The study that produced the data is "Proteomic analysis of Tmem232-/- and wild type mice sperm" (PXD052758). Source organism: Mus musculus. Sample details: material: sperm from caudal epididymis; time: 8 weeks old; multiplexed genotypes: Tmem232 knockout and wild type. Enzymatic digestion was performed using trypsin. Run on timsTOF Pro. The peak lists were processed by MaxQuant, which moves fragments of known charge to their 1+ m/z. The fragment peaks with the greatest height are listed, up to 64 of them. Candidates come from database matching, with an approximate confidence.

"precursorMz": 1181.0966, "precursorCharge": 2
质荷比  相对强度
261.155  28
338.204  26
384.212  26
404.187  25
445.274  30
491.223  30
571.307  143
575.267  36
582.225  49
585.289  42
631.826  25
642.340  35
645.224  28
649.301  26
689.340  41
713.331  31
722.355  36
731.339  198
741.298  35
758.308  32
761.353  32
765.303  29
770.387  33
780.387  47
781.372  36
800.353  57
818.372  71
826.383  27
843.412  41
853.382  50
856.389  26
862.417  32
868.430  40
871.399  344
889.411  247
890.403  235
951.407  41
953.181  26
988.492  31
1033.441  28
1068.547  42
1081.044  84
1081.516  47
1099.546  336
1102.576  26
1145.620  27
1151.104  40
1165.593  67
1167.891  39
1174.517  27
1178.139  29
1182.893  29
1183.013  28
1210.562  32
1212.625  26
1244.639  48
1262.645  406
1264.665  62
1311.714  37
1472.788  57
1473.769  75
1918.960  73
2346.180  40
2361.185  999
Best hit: SLIEQC(+57.02)SAPLPPSIFM(+15.99)ELANK
Conf.: 99%
PTMs: carbamidomethylation on C6 and oxidation on M16 | Calculated mass: 2360.1756 Da | Precursor mass error: +1.3 ppm | Share of listed intensity explained: 67% | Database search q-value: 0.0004
Annotation: y2 +NK = 261.155 | y4 +LA = 445.274 | y7 +FM(+15.99)E = 868.430 | y9 +SI = 1068.547 | y10 +P = 1165.593 | y11 +P = 1262.645 | y11²⁺ = 631.826 | y13 +PL = 1472.788 | y17 = 1918.960 | y19²⁺ +IE = 1081.044 | b5 = 571.307 | b6 +C(+57.02) = 731.339 | b7 +S = 818.372 | b8 +A = 889.411 | b10 +PL = 1099.546 | y11-H2O = 1244.639 | b6-H2O = 713.331 | b7-H2O = 800.353 | b8-H2O = 871.399 | b10-H2O = 1081.516 | precursor = 2361.185